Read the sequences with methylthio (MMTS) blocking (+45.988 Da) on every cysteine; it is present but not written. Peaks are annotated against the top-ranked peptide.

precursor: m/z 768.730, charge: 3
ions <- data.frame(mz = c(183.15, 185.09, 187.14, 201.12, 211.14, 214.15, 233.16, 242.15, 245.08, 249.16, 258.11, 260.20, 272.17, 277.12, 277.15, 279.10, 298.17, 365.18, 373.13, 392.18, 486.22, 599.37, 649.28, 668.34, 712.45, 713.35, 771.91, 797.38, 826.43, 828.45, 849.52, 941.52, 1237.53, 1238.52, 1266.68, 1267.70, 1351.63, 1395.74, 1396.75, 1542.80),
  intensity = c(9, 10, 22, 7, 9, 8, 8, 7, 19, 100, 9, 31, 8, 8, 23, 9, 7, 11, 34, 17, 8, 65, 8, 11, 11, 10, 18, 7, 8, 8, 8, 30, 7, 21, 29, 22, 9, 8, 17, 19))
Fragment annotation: y2 at 260.20; y5 at 599.37; y6 at 712.45; y7 at 849.52; y12 at 1266.68; y13 at 1395.74; y14 at 1542.80; y14 2+ at 771.91; y15 2+ at 828.45; b2 at 277.15; b3 at 392.18; b5 at 649.28; a2 at 249.16; internal LP-CO at 183.15; internal LP at 211.14; internal QI-CO at 214.15; internal QI at 242.15; internal DE at 245.08; internal EQ at 258.11; internal YD at 279.10; internal DEQ at 373.13; internal DEQI at 486.22
Candidate: LYDEQIFEGTGTTHLPLELK, 99%
Modifications: none | Elemental formula: C105H162N24O34 | Cleavages seen: 10 of 19 | Organism: Saccharomyces cerevisiae | Precursor neutral mass: 2303.168 Da

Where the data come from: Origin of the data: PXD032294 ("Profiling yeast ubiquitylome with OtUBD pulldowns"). Taxonomy: Saccharomyces cerevisiae. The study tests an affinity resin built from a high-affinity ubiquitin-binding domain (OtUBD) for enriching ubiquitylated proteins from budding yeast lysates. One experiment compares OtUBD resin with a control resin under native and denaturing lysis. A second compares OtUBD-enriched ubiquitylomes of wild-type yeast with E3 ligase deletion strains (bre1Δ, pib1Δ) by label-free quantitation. Enzyme: trypsin. Spectra from Q Exactive.